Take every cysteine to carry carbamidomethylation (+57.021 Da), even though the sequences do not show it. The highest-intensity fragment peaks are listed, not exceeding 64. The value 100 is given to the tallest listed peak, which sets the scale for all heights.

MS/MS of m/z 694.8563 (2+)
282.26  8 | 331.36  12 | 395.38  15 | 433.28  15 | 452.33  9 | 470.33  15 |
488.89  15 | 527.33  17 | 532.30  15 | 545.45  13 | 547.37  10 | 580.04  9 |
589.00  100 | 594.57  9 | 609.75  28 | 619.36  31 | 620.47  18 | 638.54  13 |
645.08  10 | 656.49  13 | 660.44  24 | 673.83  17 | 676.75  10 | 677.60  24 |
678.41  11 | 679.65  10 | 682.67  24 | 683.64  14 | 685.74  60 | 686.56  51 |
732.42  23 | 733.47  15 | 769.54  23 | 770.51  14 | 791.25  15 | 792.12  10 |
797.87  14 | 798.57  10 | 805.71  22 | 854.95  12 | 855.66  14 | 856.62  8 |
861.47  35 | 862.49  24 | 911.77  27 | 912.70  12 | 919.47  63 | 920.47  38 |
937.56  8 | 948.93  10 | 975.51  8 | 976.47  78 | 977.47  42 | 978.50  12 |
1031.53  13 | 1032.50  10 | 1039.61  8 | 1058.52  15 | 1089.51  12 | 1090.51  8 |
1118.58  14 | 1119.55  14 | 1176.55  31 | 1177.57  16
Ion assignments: 331.36 y3 +PSK; 919.47 y8; 976.47 y9 +G; 488.89 y9 2+; 1089.51 y10 +L; 545.45 y10 2+; 1176.55 y11 +S; 589.00 y11 2+; 638.54 y12 2+ +V; 470.33 b5; 1058.52 b10; 282.26 b3-H2O; 395.38 b4-H2O; 452.33 b5-H2O; 685.74 parent-H2O 2+; 920.47 y8 isotope; 977.47 y9 isotope; 1090.51 y10 isotope; 1177.57 y11 isotope
Leading candidate: LVSLGPDDFNPSK
Conf.: very high, 99%
Competing matches: n/a
Formula: C62H97N15O21 | Error: -0.2 ppm | Bonds covered: 6 of 12 | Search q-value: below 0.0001 | Neutral mass: 1387.698 Da

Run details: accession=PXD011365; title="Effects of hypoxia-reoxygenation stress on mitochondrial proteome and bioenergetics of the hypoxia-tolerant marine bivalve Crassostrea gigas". This sample is of Magallana gigas origin. Recorded for this sample: material: gill mitochondria; extract: phosphoprotein-enriched mitochondrial proteins. Cleaved with trypsin. Expect fragment mass errors of up to 0.5 m/z.